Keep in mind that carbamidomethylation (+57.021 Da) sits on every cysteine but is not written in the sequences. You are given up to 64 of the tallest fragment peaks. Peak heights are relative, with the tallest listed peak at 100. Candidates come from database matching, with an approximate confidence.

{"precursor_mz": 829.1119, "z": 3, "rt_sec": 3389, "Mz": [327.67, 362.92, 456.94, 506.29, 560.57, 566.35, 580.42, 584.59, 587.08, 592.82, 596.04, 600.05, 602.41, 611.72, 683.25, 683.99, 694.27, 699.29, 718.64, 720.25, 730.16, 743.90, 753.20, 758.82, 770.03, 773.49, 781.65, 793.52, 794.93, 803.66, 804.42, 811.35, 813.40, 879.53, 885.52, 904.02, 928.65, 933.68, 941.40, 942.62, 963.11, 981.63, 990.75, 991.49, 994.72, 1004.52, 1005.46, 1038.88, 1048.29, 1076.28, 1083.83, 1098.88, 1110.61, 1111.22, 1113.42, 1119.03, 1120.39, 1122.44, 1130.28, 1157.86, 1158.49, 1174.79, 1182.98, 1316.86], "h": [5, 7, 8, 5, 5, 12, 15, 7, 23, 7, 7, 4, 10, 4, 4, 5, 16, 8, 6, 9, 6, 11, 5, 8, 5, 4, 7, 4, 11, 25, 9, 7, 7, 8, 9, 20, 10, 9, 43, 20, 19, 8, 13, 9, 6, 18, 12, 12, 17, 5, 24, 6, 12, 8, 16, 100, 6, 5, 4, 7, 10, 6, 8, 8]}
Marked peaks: 602.41 (y6) | 879.53 (y8 +NY) | 718.64 (y13^2) | 566.35 (y15^3 +LF) | 941.40 (y17^2 +VS) | 991.49 (y18^2 +V) | 1048.29 (y19^2 +N) | 1083.83 (y20^2 +A) | 1119.03 (y21^2 +A) | 885.52 (b9-H2O) | 794.93 (b15-H2O^2) | 933.68 (b17-H2O^2)
Candidate: FTAANVVSLFTVKDLNYLAEGGR
Confidence in the match: 90%
Modifications: none; Elemental formula: C113H177N29O34; Theoretical neutral mass: 2484.3013 Da; Error: +5.1 ppm; Matched intensity: 35%; Backbone bonds with an ion: 9 of 22; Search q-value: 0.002; Species: Trichococcus patagoniensis; Order taken from the database: F1-T2, V7-S8, L9-F10, T11-L15, N16-Y17, L18-R23

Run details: Derived from Trichococcus patagoniensis. Recorded for this sample: strain: DSM 18806T; material: cells; treatment: growth at 30 °C; extract: French press lysate, in-gel tryptic digest; fraction: gel slice c. The enzyme used for digestion was trypsin. Setup: LTQ Orbitrap, CID. Fragment m/z values are accurate only to about 0.5.